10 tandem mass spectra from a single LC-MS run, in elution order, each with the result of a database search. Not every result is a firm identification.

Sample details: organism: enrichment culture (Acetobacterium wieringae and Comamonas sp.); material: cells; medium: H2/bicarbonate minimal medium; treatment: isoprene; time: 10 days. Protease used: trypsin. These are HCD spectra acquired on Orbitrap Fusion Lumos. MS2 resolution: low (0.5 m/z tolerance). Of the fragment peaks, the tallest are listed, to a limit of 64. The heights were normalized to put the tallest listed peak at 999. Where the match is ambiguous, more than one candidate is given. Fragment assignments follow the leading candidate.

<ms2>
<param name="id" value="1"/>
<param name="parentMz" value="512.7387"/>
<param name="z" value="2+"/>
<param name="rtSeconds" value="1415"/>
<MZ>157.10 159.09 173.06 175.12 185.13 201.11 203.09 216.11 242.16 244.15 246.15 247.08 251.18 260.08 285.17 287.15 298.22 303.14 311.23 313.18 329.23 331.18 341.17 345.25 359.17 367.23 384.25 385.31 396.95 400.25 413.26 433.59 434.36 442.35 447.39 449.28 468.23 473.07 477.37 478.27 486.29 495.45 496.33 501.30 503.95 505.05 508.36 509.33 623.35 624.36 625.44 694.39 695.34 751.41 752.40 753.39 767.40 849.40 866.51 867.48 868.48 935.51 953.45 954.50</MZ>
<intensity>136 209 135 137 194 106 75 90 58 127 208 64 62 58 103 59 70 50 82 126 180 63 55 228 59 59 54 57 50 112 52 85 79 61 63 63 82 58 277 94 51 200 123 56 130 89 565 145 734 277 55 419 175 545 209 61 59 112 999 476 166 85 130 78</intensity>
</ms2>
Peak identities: 175.12: y1, 345.25: y3, 508.36: y4, 623.35: y5, 694.39: y6, 751.41: y7, 866.51: y8, 953.45: y9, 477.37: y9(2+), 159.09: b2, 331.18: b4, 157.10: y1-H2O, 849.40: y8-NH3, 313.18: b4-H2O, 384.25: b5-H2O, 385.31: b5-NH3, 303.14: a4, 246.15: y2 or a3, 503.95: p-H2O(2+), 509.33: y4 isotope, 624.36: y5 isotope, 695.34: y6 isotope, 752.40: y7 isotope, 867.48: y8 isotope, 954.50: y9 isotope
Call: ASN[Deamidated]GADYVAR
How sure: very high
Alternative assignments: none
Formula: C42H65N13O17 | Theoretical neutral mass: 1023.4621 Da | Precursor mass error: +0.7 ppm | Order not fixed by the main ion series: V8-A9

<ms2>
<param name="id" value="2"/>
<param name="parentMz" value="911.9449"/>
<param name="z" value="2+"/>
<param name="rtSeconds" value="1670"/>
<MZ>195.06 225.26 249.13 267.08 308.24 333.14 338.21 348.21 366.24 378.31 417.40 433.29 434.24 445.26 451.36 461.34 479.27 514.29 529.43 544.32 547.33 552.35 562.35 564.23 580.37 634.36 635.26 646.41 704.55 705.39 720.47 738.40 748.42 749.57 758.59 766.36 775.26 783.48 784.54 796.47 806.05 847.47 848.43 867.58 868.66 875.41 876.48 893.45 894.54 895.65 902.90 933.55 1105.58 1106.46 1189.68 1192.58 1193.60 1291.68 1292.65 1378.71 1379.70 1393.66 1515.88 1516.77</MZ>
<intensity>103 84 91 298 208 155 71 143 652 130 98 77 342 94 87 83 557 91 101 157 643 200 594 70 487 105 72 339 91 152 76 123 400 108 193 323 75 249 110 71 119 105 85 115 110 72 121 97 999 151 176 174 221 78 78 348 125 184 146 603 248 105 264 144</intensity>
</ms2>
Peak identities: 634.36: y5, 705.39: y6, 933.55: y8, 1105.58: y10, 1192.58: y11, 1291.68: y12, 646.41: y12(2+), 1378.71: y13, 1515.88: y14, 758.59: y14(2+), 195.06: b2, 308.24: b3, 445.26: b4, 775.26: b8, 1189.68: b12, 544.32: y10-H2O(2+), 806.05: y15-H2O(2+), 514.29: b5-H2O, 902.90: p-H2O(2+), 1106.46: y10 isotope, 1193.60: y11 isotope, 1292.65: y12 isotope, 1379.70: y13 isotope, 1516.77: y14 isotope
Call: GHLHSVSGDVEAPFSQR
How sure: very high
Alternative assignments: none
Formula: C78H119N25O26 | Theoretical neutral mass: 1821.8758 Da | Precursor mass error: -0.3 ppm | Order not fixed by the main ion series: G1-H2, V10-E11, P13-R17

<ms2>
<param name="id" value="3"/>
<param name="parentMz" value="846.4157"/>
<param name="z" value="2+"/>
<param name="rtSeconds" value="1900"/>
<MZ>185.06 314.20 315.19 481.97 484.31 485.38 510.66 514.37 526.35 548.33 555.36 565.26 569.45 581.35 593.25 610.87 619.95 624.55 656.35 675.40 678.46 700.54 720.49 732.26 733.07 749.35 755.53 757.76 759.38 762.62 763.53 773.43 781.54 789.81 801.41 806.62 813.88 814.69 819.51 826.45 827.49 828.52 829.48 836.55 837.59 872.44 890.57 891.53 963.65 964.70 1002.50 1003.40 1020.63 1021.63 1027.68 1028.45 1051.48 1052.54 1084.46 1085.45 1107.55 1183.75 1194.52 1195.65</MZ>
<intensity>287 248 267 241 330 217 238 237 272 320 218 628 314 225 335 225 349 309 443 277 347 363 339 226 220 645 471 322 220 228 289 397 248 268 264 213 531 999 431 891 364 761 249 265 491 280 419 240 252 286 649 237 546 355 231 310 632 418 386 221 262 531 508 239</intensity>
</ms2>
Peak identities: 548.33: y4, 720.49: y6, 819.51: y7, 890.57: y8, 1027.68: y9, 514.37: y9(2+), 1084.46: y10, 624.55: y11(2+), 789.81: y14(2+), 315.19: b3, 801.41: b7, 872.44: b8, 1028.45: b10, 891.53: y8 isotope, 1085.45: y10 isotope
Call: INSEYGHAVGDILM[Oxidation]R at M+1
How sure: high
Alternative assignments: none
Formula: C72H115N21O24S | Theoretical neutral mass: 1689.8145 Da | Order not fixed by the main ion series: N2-S3, I12-R15

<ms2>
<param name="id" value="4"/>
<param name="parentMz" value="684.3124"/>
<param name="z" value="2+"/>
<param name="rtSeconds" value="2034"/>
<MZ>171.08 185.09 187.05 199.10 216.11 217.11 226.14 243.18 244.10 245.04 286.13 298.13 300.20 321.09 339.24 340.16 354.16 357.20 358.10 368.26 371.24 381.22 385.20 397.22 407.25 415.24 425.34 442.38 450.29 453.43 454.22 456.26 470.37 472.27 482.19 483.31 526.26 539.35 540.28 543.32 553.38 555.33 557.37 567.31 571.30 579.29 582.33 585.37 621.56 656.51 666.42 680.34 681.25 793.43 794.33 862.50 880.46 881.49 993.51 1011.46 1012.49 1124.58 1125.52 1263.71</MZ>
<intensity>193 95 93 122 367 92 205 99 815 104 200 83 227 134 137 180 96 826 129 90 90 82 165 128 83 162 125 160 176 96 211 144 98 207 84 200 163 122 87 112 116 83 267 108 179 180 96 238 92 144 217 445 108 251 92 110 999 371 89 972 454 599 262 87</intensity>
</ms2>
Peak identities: 321.09: y3, 450.29: y4, 579.29: y5, 680.34: y6, 793.43: y7, 397.22: y7(2+), 880.46: y8, 1011.46: y9, 1124.58: y10, 244.10: b2, 357.20: b3, 993.51: y9-H2O, 226.14: b2-H2O, 339.24: b3-H2O, 340.16: b3-NH3, 557.37: b5-H2O, 216.11: a2, 358.10: b3 isotope, 681.25: y6 isotope, 794.33: y7 isotope, 881.49: y8 isotope, 1012.49: y9 isotope, 1125.52: y10 isotope
Call: NELMSLTEECAK
How sure: very high
Alternative assignments: none
Formula: C55H94N14O22S2 | Theoretical neutral mass: 1366.6109 Da | Precursor mass error: -0.4 ppm | Order not fixed by the main ion series: N1-E2, C10-K12

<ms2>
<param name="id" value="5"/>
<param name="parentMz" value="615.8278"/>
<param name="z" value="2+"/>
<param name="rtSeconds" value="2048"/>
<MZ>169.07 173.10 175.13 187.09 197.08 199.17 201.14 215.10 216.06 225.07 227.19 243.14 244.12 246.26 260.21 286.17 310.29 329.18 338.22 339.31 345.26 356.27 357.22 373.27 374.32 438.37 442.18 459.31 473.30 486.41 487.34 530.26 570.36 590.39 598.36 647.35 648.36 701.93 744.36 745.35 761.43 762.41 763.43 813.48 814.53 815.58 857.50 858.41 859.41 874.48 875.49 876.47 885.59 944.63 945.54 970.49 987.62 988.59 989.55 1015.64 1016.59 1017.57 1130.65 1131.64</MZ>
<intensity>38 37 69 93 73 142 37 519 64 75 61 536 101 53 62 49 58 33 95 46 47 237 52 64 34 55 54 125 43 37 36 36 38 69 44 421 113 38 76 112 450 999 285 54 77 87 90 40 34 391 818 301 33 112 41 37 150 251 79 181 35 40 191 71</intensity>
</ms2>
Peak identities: 175.13: y1, 246.26: y2, 345.26: y3, 459.31: y4, 590.39: y5, 647.35: y6, 762.41: y7, 875.49: y8, 438.37: y8(2+), 988.59: y9, 243.14: b2, 356.27: b3, 745.35: y7-NH3, 857.50: y8-H2O, 338.22: b3-H2O, 215.10: a2, 357.22: b3 isotope, 648.36: y6 isotope, 763.43: y7 isotope, 876.47: y8 isotope, 989.55: y9 isotope
Call: ELILN[Deamidated]GMNVAR
How sure: very high
Alternative assignments: none
Formula: C52H91N15O17S | Theoretical neutral mass: 1229.6438 Da | Precursor mass error: -2.2 ppm | Order not fixed by the main ion series: E1-L2

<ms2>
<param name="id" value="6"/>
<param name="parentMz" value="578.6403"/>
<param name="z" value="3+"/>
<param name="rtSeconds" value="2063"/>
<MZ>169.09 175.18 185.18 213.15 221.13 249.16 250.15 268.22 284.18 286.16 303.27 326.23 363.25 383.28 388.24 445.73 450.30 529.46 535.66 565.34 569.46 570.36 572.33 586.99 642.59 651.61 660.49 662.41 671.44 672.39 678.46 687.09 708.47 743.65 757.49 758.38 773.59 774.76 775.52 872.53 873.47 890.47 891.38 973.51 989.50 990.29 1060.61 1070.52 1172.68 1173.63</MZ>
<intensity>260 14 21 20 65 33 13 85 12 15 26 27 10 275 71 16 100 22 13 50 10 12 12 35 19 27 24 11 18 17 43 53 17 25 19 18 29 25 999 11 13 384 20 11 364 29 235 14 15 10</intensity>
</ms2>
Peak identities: 303.27: y2, 660.49: y5, 773.59: y6, 586.99: y10(2+), 651.61: y11(2+), 687.09: y12(2+), 743.65: y13(2+), 249.16: b2, 221.13: a2
Call: TFIAEN[Deamidated]GNILEIDKR
How sure: moderate
Alternative assignments: TFIAENGN[Deamidated]ILEIDKR, very low
Too few site-determining ions to place the modification firmly.

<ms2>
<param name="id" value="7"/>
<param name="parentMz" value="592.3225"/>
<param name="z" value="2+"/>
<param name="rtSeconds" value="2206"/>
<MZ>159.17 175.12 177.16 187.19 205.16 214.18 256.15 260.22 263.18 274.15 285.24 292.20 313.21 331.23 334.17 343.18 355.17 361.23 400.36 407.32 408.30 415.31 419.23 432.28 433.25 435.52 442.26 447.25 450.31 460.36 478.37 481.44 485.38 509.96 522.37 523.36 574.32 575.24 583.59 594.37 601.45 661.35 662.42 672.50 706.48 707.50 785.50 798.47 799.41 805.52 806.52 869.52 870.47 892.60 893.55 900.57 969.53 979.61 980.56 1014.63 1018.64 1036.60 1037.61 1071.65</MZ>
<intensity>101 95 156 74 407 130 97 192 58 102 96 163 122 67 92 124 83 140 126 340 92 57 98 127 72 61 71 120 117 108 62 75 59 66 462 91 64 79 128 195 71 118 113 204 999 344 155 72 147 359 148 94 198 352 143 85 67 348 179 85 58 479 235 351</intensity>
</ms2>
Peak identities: 260.22: y2, 407.32: y3, 522.37: y4, 706.48: y6, 805.52: y7, 892.60: y8, 979.61: y9, 1036.60: y10, 205.16: b2, 292.20: b3, 478.37: b5, 481.44: y9-H2O(2+), 1018.64: y10-H2O, 509.96: y10-H2O(2+), 187.19: b2-H2O, 274.15: b3-H2O, 361.23: b4-H2O, 460.36: b5-H2O, 574.32: b6-NH3, 177.16: a2, 450.31: a5, 583.59: p-H2O(2+), 408.30: y3 isotope, 523.36: y4 isotope, 707.50: y6 isotope, 806.52: y7 isotope, 893.55: y8 isotope, 980.56: y9 isotope
Call: FGSSVIAN[Deamidated]FIK
How sure: very high
Alternative assignments: none
Formula: C56H86N12O16 | Theoretical neutral mass: 1182.6285 Da | Precursor mass error: +1.7 ppm | Order not fixed by the main ion series: I6-A7, I10-K11

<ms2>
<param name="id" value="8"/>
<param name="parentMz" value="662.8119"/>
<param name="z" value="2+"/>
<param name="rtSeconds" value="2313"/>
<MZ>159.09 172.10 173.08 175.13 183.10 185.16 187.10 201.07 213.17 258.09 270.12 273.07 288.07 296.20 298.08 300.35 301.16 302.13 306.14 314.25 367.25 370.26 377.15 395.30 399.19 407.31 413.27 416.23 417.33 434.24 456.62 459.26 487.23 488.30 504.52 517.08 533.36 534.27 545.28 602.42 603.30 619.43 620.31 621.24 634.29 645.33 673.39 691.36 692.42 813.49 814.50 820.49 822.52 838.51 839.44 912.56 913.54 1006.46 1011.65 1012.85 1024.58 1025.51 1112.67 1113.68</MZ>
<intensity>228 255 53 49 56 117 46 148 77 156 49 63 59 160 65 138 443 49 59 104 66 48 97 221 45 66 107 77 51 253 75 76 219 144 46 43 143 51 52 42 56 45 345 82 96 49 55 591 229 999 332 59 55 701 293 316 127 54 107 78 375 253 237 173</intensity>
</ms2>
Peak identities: 377.15: y3, 434.24: y4, 533.36: y5, 620.31: y6, 691.36: y7, 838.51: y8, 1024.58: y9, 172.10: b2, 301.16: b3, 487.23: b4, 634.29: b5, 258.09: y2-H2O, 416.23: y4-H2O, 602.42: y6-H2O, 603.30: y6-NH3, 673.39: y7-H2O, 820.49: y8-H2O, 1006.46: y9-H2O, 273.07: a3, 459.26: a4, 159.09: immonium W, 534.27: y5 isotope, 621.24: y6 isotope, 692.42: y7 isotope, 839.44: y8 isotope, 1025.51: y9 isotope
Call: [Carbamyl]-GAEWFASVGTEK
How sure: high
Alternative assignments: none
Formula: C59H85N15O20 | Theoretical neutral mass: 1323.6095 Da | Precursor mass error: -0.2 ppm | Order not fixed by the main ion series: G1-A2, T10-K12

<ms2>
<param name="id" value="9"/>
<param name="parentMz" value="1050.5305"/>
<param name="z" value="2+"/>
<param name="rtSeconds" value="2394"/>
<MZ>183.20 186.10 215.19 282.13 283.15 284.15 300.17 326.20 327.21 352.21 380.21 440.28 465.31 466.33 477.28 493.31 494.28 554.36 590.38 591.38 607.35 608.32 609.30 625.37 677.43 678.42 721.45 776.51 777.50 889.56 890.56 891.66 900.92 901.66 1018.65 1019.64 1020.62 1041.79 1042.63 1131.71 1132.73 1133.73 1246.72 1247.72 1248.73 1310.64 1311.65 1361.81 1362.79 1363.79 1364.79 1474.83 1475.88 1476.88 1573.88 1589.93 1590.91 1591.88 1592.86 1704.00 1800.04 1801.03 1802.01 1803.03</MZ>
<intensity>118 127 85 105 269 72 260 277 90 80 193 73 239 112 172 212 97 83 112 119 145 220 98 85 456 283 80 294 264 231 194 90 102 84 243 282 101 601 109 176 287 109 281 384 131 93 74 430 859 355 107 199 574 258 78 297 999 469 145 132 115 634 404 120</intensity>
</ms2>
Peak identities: no ion series assigned
Call: unidentified

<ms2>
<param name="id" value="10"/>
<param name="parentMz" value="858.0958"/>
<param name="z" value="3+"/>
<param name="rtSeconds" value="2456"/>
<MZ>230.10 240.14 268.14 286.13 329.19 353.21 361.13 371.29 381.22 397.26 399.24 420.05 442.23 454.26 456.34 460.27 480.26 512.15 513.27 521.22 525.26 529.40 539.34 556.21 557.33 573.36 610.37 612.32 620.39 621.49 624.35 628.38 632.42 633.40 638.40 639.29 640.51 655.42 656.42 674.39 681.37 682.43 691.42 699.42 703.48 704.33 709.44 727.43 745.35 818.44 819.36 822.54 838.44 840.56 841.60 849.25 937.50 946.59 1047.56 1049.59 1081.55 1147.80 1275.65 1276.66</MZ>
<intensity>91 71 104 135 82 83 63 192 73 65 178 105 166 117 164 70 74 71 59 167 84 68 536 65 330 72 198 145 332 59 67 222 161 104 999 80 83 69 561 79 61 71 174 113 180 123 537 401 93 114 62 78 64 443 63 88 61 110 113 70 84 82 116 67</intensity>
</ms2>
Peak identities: 632.42: y5, 703.48: y6, 818.44: y7, 946.59: y8, 1047.56: y9, 1275.65: y11, 638.40: y11(2+), 230.10: b2, 361.13: b3, 557.33: b5, 539.34: b5-H2O, 937.50: b9-H2O, 640.51: b13-H2O(2+), 529.40: a5, 819.36: y7 isotope, 1276.66: y11 isotope
Call: DNMPVLSPTATAVEVTQDAPNVFR
How sure: high
Alternative assignments: none
Formula: C111H178N30O38S | Theoretical neutral mass: 2571.2639 Da | Precursor mass error: +0.6 ppm | Order not fixed by the main ion series: D1-N2, P4-V5, L6-V13, E14-V15, P20-R24